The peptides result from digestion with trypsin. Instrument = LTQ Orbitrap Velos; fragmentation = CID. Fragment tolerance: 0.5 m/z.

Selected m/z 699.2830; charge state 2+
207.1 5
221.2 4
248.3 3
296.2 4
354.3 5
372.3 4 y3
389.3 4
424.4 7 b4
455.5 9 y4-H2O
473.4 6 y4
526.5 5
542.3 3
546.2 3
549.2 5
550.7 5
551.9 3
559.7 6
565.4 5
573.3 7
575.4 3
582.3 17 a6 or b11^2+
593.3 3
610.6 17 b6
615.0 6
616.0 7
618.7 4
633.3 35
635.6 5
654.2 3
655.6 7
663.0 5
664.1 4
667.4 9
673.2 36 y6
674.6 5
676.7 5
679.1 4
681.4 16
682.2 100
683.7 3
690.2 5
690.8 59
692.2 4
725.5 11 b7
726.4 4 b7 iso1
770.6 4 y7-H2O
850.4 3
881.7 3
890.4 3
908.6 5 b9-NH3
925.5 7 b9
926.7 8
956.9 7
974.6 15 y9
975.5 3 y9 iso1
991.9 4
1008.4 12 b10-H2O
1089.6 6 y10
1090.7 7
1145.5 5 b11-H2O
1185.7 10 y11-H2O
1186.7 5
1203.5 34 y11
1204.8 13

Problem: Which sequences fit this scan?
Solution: GHNDGEDSLTHTD (firm)

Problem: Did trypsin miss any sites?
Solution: None.

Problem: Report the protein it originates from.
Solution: Myeloid leukemia factor 1 (MLF1, P58340), residues 56 to 68.